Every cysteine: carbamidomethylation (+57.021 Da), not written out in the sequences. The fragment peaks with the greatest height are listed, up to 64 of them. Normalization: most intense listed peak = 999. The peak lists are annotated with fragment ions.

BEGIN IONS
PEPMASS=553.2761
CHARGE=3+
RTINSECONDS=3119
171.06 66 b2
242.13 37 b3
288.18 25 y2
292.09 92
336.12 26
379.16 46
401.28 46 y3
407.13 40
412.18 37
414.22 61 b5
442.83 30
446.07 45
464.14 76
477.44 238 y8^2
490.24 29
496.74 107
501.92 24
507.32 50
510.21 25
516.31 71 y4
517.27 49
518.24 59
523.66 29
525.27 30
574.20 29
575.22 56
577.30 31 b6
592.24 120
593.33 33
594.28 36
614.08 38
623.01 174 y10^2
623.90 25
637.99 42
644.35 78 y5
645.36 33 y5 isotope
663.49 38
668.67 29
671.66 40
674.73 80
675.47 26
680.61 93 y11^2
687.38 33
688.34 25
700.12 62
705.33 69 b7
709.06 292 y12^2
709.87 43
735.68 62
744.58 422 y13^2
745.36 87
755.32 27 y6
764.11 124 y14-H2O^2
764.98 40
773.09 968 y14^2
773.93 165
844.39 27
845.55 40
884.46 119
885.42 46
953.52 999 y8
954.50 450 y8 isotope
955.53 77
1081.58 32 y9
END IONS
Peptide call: IGAGDYQPTE[Dehydrated]QDILR
Chance of being right: 45%
Close rivals: IGAGDYQPT[Dehydrated]EQDILR - 40%
Localization is not certain.
Protein match: Guanine nucleotide-binding protein G(o) subunit alpha (Gnao1, P18872) | Protein positions: 163-177 | Taxon: Mus musculus

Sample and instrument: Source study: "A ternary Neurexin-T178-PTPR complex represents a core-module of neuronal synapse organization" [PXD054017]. Organisms in this study: Mus musculus and Rattus norvegicus. Sample conditions: material: brain membrane fraction; treatment: affinity purification with anti-TAFA1; method: Orbitrap Elite, CID top10. Proteins were subjected to digestion with trypsin. The fragments were produced by CID. The fragment scans are low resolution (about ±0.5 m/z).